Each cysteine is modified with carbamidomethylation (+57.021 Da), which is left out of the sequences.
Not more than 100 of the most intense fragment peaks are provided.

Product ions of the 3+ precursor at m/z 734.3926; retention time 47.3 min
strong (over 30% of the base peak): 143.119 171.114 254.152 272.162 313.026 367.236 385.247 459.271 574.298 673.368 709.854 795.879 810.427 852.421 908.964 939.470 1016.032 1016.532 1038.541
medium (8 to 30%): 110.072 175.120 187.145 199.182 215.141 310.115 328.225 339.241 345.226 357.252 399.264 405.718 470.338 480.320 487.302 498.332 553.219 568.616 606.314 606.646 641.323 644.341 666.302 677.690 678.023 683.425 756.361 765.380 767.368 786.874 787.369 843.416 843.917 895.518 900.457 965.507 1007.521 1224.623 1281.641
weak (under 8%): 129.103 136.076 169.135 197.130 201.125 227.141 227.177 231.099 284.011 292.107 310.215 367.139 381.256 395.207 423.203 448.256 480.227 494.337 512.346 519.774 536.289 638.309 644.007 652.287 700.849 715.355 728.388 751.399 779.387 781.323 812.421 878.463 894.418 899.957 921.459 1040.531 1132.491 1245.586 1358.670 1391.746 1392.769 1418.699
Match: AVTLLLGDHGWVEHVDNGIR
Estimated confidence: very high
Could also be: none found
Modified residues: none
Chemical formula: C98H153N29O29
Calculated monoisotopic mass: 2200.1389 Da
Error: +7.7 ppm
Bond coverage: 17 of 19
Precursor neutral mass: 2200.156 Da
Marked peaks: 175.120 (y1+); 345.226 (y3+); 459.271 (y4+); 574.298 (y5+); 673.368 (y6+); 810.427 (y7+); 405.718 (y7++); 939.470 (y8+); 1038.541 (y9+); 519.774 (y9++); 1224.623 (y10+); 1281.641 (y11+); 641.323 (y11++); 1418.699 (y12+); 709.854 (y12++); 767.368 (y13++); 795.879 (y14++); 852.421 (y15++); 908.964 (y16++); 965.507 (y17++); 644.007 (y17+++); 1016.032 (y18++); 677.690 (y18+++); 171.114 (b2+); 272.162 (b3+); 385.247 (b4+); 498.332 (b5+); 1391.746 (b13+); 921.459 (y8-H2O+); 700.849 (y12-H2O++); 786.874 (y14-H2O++); 787.369 (y14-NH3++); 843.416 (y15-H2O++); 843.917 (y15-NH3++); 899.957 (y16-H2O++); 900.457 (y16-NH3++); 1007.521 (y18-NH3++); 254.152 (b3-H2O+); 367.236 (b4-H2O+); 480.320 (b5-H2O+); 143.119 (a2+); 357.252 (a4+); 470.338 (a5+); 728.388 (precursor-H2O+++); 187.145 (TL-CO internal); 197.130 (TL-H2O internal); 199.182 (LL-CO internal); 201.125 (VT internal); 215.141 (TL internal); 227.177 (LL internal); 310.115 (GDH internal); 310.215 (TLL-H2O internal); 328.225 (TLL internal); 367.139 (GDHG internal); 423.203 (LGDH internal); 110.072 (imm. H); 644.341 (y17+++ iso1); 678.023 (y18+++ iso1); 1016.532 (y18++ iso1)

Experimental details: The biological source of the sample is Homo sapiens. Fragmentation was done with HCD.